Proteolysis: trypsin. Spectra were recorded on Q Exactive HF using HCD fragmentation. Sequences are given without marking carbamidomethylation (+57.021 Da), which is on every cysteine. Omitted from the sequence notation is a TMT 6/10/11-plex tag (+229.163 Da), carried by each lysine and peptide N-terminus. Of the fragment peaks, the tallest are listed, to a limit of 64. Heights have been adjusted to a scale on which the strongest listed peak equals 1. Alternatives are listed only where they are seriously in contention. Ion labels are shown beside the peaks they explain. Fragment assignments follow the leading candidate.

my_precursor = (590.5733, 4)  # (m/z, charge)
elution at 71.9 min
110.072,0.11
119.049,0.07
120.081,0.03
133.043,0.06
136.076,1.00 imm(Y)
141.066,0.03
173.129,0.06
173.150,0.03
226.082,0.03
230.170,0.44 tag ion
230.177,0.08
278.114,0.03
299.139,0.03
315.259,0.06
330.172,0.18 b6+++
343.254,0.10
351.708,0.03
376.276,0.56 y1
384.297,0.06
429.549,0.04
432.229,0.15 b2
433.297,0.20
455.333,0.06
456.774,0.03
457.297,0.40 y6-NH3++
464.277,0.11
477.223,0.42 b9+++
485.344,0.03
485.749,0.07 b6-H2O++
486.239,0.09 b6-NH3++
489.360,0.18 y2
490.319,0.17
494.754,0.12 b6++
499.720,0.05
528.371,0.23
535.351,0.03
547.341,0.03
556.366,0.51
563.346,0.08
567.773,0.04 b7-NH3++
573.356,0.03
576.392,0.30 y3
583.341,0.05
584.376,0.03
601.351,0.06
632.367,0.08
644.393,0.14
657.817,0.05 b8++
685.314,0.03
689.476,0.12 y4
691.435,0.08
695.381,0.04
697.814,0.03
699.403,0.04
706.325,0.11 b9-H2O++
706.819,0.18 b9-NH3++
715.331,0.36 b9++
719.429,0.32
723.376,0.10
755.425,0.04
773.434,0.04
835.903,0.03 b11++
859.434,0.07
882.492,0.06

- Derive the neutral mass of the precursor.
  2358.264 Da, calculated as (m/z − 1.00728) × 4.

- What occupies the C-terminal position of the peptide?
  That is lysine (K).

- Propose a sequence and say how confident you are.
  SDRREDYYDIQLSIK
Reliability: confident, 99%